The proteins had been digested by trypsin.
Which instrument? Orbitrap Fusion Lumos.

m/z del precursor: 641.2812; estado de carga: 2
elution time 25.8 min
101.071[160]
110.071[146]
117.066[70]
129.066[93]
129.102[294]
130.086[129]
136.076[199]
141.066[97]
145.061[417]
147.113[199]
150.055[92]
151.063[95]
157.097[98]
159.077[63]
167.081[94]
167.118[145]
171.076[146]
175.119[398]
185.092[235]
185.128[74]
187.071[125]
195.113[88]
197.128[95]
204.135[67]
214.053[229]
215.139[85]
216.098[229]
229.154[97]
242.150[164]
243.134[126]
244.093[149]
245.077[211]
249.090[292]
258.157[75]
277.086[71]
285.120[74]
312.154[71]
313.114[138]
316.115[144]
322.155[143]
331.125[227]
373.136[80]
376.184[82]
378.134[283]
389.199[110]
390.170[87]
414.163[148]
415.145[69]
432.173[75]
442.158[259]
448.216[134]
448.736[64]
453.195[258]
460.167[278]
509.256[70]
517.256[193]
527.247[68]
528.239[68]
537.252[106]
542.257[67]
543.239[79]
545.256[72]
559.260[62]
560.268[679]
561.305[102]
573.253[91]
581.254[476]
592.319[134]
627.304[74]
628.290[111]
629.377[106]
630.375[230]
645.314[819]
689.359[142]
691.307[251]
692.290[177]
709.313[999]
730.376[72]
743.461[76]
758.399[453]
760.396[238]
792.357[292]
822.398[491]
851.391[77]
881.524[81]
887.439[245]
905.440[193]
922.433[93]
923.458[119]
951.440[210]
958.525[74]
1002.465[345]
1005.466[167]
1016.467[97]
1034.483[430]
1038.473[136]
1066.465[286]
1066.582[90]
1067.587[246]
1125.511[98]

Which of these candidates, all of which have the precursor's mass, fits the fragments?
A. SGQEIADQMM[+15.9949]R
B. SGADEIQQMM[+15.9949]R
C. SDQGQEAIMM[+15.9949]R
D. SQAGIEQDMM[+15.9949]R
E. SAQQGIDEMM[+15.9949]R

B (SGADEIQQMM[+15.9949]R). Matched b and y ions stand at 5 for A, 13 for B, 5 for C, 5 for D and 4 for E.

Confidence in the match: probable
Next best: SGADEIQQM[+15.9949]MR, unlikely
Identified fragments for the leading candidate:
175.119,y(1)
322.155,y(2)
453.195,y(3)
581.254,y(4)
709.313,y(5)
822.398,y(6)
951.440,y(7)
1066.465,y(8)
145.061,b(2)
216.098,b(3)
331.125,b(4)
460.167,b(5)
573.253,b(6)
258.157,y(2)-CH4SO
389.199,y(3)-CH4SO
517.256,y(4)-CH4SO
645.314,y(5)-CH4SO
692.290,y(5)-NH3
758.399,y(6)-CH4SO
887.439,y(7)-CH4SO
1002.465,y(8)-CH4SO
313.114,b(4)-H2O
442.158,b(5)-H2O
117.066,a(2)
432.173,a(5)
545.256,a(6)
244.093,internal-GAD
316.115,internal-ADE
373.136,internal-GADE
101.071,Imm-Q